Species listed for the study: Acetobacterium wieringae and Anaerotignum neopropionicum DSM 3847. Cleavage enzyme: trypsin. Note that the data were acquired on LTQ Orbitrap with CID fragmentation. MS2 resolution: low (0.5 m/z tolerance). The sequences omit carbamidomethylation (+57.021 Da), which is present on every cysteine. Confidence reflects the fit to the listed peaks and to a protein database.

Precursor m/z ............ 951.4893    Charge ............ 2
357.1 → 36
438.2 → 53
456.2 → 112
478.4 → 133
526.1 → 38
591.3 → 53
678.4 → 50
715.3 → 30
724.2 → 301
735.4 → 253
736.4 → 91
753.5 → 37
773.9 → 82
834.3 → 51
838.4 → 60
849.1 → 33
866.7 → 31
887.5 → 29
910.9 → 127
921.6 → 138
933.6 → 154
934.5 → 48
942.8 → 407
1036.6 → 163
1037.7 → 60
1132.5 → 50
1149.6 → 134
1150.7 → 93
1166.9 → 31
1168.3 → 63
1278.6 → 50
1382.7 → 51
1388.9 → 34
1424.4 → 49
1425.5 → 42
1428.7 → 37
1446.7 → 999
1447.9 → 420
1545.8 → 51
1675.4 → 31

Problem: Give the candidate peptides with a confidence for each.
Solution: QVEVPAEIDSVGSLGVM(+15.99)R (confidence 99%)

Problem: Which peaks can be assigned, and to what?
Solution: 357.1 [b3], 438.2 [b4-H2O], 456.2 [b4], 478.4 [y4], 591.3 [y5], 678.4 [y6], 724.2 [y14^2], 735.4 [y7 or b7-H2O], 753.5 [b7], 834.3 [y8], 866.7 [b8], 887.5 [y17^2], 921.6 [y9], 942.8 [prec-H2O^2], 1036.6 [y10], 1037.7 [y10+i], 1132.5 [y11-NH3], 1149.6 [y11], 1150.7 [y11+i], 1278.6 [y12], 1428.7 [y14-H2O], 1446.7 [y14], 1447.9 [y14+i], 1545.8 [y15]

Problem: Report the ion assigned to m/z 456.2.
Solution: The peak at m/z 456.2 is the ion b4, which here means the first 4 residues (QVEV), charge 1+.

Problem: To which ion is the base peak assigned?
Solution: m/z 1446.7 is due to y14, that is, the last 14 residues (PAEIDSVGSLGVMR), charge 1+.